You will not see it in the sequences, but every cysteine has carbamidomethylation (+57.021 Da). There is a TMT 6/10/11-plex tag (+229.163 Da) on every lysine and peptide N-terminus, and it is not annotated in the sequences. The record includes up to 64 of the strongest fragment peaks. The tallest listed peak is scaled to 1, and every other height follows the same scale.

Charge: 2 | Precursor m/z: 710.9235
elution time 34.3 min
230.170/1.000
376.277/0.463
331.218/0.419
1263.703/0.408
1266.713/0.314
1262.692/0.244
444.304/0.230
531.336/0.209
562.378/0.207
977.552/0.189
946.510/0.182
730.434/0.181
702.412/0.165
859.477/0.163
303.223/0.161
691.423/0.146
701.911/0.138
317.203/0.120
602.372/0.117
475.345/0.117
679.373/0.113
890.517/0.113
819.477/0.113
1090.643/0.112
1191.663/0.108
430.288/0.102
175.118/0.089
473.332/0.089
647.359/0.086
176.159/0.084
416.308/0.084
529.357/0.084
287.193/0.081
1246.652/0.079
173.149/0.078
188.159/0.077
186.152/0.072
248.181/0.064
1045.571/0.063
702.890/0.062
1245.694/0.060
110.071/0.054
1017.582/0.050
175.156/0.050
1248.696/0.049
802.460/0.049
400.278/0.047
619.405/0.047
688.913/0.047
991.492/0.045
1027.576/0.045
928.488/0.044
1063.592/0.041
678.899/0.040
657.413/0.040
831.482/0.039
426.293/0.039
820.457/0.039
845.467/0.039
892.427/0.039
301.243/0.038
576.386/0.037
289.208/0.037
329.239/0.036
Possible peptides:
  TISAQESVK - 0.99
Mods: only the fixed ones
Formula: C56[13C]8H111N13[15N]2O20
Mass error: -1.0 ppm
Intensity explained: 59%
Species: Mus musculus
Order not fixed by the main ion series: none
Peaks accounted for:
230.170/1.000 (intact tag)
376.277/0.463 (y1)
331.218/0.419 (b1)
1263.703/0.408 (n/a)
1266.713/0.314 (n/a)
1262.692/0.244 (n/a)
444.304/0.230 (b2)
531.336/0.209 (b3)
562.378/0.207 (y3)
977.552/0.189 (y7)
946.510/0.182 (b7)
730.434/0.181 (b5)
702.412/0.165 (p-NH3(2+))
859.477/0.163 (b6)
303.223/0.161 (a1)
691.423/0.146 (y4)
701.911/0.138 (n/a)
317.203/0.120 (n/a)
602.372/0.117 (b4)
475.345/0.117 (y2)
679.373/0.113 (n/a)
890.517/0.113 (y6)
819.477/0.113 (y5)
1090.643/0.112 (y8)
1191.663/0.108 (n/a)
430.288/0.102 (n/a)
175.118/0.089 (n/a)
473.332/0.089 (n/a)
647.359/0.086 (n/a)
176.159/0.084 (n/a)
416.308/0.084 (a2)
529.357/0.084 (n/a)
287.193/0.081 (n/a)
1246.652/0.079 (n/a)
173.149/0.078 (n/a)
188.159/0.077 (n/a)
186.152/0.072 (n/a)
248.181/0.064 (n/a)
1045.571/0.063 (b8)
702.890/0.062 (n/a)
1245.694/0.060 (n/a)
110.071/0.054 (n/a)
1017.582/0.050 (a8)
175.156/0.050 (n/a)
1248.696/0.049 (n/a)
802.460/0.049 (y5-NH3)
400.278/0.047 (n/a)
619.405/0.047 (n/a)
688.913/0.047 (n/a)
991.492/0.045 (n/a)
1027.576/0.045 (b8-H2O)
928.488/0.044 (b7-H2O)
1063.592/0.041 (n/a)
678.899/0.040 (n/a)
657.413/0.040 (n/a)
831.482/0.039 (a6)
426.293/0.039 (b2-H2O)
820.457/0.039 (n/a)
845.467/0.039 (n/a)
892.427/0.039 (n/a)
301.243/0.038 (n/a)
576.386/0.037 (n/a)
289.208/0.037 (n/a)
329.239/0.036 (n/a)

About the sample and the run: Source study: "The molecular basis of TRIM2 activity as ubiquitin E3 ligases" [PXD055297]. The study's record names Homo sapiens and Mus musculus. Conditions of this sample: method: TMT isobaric labelling, high pH reversed-phase fractionation, nanoLC-MS/MS DDA; fraction: fraction 11. The protein sample was treated with trypsin for digestion. The method of fragmentation was HCD.